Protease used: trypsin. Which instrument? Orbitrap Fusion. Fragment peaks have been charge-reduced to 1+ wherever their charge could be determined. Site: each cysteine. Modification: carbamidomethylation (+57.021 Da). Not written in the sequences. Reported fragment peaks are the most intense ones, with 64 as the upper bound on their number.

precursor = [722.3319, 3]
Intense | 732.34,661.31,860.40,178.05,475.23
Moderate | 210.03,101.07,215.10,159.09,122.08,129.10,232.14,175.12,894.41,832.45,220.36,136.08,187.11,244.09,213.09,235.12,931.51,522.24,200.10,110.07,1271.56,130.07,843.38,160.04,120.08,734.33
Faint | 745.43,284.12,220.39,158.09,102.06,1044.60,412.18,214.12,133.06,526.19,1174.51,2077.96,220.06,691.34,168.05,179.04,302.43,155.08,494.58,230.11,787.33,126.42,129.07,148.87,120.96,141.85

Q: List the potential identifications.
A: VDGTPHTWPDAQQAWNEGR
Confidence: 0.99

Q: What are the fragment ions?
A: imm(Q) 101.07; imm(E) 102.06; imm(H) 110.07; y(1)-NH3 158.09; imm(W) 159.09; y(1) 175.12; a(2) 187.11; int. AQ 200.10; int. PD 213.09; b(2) 215.10; y(2) 232.14; int. PH 235.12; int. NE 244.09; int. PDAQ 412.18; y(4) 475.23; int. PHTW 522.24; y(5) 661.31; y(6) 732.34; int. PHTWPD 734.33; y(7)-NH3 843.38; y(7) 860.40; b(8) 894.41; y(10) 1174.51; y(11) 1271.56

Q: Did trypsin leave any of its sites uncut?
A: Missed sites: 0.